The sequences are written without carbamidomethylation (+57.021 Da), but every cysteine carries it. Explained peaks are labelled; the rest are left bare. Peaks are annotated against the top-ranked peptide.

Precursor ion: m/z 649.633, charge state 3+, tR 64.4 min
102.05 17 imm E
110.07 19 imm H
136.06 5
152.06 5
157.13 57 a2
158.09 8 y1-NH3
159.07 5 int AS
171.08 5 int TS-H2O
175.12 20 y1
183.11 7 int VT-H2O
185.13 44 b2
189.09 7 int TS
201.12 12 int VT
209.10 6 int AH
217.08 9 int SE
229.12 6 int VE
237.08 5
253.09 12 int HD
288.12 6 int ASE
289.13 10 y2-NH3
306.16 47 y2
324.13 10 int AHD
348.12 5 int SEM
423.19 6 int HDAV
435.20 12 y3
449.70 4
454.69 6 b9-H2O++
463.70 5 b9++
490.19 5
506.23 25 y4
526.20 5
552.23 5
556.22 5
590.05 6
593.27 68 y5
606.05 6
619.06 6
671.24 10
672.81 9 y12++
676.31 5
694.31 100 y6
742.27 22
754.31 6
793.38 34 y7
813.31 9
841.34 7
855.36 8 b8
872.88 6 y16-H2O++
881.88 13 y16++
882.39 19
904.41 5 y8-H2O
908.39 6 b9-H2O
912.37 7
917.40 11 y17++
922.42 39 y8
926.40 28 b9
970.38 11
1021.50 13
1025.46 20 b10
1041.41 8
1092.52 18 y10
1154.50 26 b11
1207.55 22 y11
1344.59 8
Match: IASEMAHDAVEVTSAEMR
Certainty: almost certain
Modifications: none
Chemical formula: C79H131N23O30S2
Share of listed intensity explained: 81%
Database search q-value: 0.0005

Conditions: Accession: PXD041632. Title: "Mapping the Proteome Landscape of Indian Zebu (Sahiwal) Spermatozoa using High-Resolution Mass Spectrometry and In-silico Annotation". Source organism: Bos taurus. Sample details: strain: Sahiwal; material: spermatozoa. Enzyme used for proteolysis: trypsin. What were the spectra measured on? maXis.